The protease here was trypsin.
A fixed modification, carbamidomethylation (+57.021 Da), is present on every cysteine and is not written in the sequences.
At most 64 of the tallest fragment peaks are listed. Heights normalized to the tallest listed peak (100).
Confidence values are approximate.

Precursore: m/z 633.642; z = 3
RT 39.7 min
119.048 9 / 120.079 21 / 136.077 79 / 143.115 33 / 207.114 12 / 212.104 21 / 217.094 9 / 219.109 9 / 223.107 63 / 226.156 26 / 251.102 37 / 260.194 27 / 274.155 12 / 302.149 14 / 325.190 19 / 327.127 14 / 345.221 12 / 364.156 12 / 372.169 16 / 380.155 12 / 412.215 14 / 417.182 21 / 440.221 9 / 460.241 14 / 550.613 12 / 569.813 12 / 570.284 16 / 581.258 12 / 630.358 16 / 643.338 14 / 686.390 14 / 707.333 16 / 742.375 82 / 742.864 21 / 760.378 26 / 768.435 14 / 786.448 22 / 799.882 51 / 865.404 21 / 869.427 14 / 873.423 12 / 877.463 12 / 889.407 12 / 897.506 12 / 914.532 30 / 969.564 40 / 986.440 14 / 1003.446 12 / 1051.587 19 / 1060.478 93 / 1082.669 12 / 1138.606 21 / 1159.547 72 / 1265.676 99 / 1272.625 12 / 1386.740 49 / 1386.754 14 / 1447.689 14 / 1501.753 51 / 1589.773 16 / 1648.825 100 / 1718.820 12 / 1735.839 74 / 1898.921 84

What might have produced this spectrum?
YSFDTFSHQRPCLLK
Probability correct: 0.99

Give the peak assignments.
120.079 imm F
136.077 imm Y
223.107 a2
251.102 b2
260.194 y2
380.155 b3-H2O
569.813 y9^2
630.358 y5
643.338 y10^2
742.375 y12-H2O^2
742.864 y12-NH3^2
897.506 y7-NH3
914.532 y7
1051.587 y8
1138.606 y9
1386.740 y11
1501.753 y12
1648.825 y13
1718.820 y14-NH3
1735.839 y14
1898.921 precursor

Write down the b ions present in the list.
b2.

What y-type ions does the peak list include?
y2, y5, y7, y8, y9, y10, y11, y12, y13 and y14.

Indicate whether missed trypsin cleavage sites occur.
No missed sites.